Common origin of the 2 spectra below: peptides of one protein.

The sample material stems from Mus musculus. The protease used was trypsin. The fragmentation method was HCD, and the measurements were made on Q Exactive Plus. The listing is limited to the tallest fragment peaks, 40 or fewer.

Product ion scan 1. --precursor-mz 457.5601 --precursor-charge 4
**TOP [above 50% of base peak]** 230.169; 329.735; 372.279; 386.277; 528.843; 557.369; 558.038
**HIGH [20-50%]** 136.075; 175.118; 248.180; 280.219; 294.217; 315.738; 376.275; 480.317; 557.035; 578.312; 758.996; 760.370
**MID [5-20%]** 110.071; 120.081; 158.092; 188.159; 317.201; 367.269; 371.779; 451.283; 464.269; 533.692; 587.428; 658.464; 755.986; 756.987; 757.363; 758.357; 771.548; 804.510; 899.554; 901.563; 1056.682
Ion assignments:
y1 +K(tmt)	376.275
y2++ +K(tmt)	367.269
y4++ +PE	480.317
y5 +P	1056.682
y5++	528.843
b1 +(tmt)-K(tmt)	587.428
b1++	294.217
b2 +A	658.464
b2++	329.735
b3 +L	771.548
b3++	386.277
cleaved tag	230.169
Assignment: (tmt)-K(tmt)ALPPEK(tmt)K(tmt)
Confidence: 99%

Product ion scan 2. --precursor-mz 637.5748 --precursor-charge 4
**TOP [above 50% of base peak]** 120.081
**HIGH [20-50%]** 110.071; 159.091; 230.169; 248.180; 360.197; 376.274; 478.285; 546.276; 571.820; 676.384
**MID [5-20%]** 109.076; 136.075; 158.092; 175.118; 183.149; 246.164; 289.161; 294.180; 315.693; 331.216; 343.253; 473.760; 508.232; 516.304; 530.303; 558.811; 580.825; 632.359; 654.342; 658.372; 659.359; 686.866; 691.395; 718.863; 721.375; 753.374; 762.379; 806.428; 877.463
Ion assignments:
y1 +R	175.118
y3 +GG	289.161
y4 +A	360.197
y5 +W	546.276
y6 +L	659.359
y7 +F	806.428
y8 +A	877.463
b7++	473.760
b8++ +L	530.303
b9++ +T	580.825
b10++ +M(ox)	654.342
b11++ +E	718.863
b12++ +S	762.379
y1-NH3	158.092
b9-H2O++	571.820
b12-H2O++	753.374
imm. F	120.081
imm. W	159.091
cleaved tag	230.169
Assignment: (tmt)-DRLSASSLTM(ox)ESFAFLWAGGR
Confidence: 99%

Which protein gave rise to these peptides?
Heterogeneous nuclear ribonucleoprotein U (Hnrnpu, Q8VEK3).

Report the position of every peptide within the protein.
DRLSASSLTMESFAFLWAGGR (280-300), KALPPEKK (651-658).

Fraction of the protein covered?
They cover 4% of the protein, 29 of its 800 residues.